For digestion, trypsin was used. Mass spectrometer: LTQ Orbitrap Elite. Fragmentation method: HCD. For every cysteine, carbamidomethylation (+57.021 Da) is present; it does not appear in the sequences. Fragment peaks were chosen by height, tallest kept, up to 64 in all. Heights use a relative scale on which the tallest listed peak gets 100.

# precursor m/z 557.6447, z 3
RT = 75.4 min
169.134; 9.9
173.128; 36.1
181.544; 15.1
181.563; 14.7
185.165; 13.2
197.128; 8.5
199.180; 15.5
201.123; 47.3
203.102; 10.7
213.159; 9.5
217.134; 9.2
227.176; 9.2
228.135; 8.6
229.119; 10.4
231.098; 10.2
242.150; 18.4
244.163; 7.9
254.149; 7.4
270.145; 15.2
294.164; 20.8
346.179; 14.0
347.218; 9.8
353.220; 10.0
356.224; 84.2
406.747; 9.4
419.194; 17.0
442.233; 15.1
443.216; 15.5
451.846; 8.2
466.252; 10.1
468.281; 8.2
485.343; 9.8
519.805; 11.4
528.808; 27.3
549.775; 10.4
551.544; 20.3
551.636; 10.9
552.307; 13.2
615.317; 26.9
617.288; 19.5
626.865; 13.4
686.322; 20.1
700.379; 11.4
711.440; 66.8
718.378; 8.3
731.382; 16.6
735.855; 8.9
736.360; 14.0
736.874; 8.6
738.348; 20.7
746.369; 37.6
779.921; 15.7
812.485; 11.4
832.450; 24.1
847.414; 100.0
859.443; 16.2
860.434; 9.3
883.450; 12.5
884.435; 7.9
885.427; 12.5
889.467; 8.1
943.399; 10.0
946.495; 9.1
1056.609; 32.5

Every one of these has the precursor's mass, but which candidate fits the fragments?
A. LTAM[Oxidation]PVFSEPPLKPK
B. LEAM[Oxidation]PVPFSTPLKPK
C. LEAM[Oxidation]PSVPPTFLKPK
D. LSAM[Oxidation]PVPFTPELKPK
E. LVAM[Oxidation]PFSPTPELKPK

LSAM[Oxidation]PVPFTPELKPK, choice D. Matches among the b and y ions: 2 for A, 2 for B, 2 for C, 14 for D and 8 for E.

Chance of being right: 99%
Assignments:
| m/z | ion |
|---|---|
| 173.128 | a2 |
| 201.123 | b2 |
| 244.163 | y2 |
| 254.149 | b3-H2O |
| 346.179 | int(PFT) |
| 347.218 | y6-H2O^2 |
| 356.224 | y6^2 |
| 406.747 | y7^2 |
| 419.194 | b4 |
| 468.281 | int(PELK) |
| 485.343 | y4 |
| 519.805 | y9-H2O^2 |
| 528.808 | y9^2 |
| 551.636 | precursor-H2O^3 |
| 615.317 | b6 |
| 626.865 | y11^2 |
| 700.379 | y12^2 |
| 711.440 | y6 |
| 812.485 | y7 |
| 859.443 | b8 |
| 1056.609 | y9 |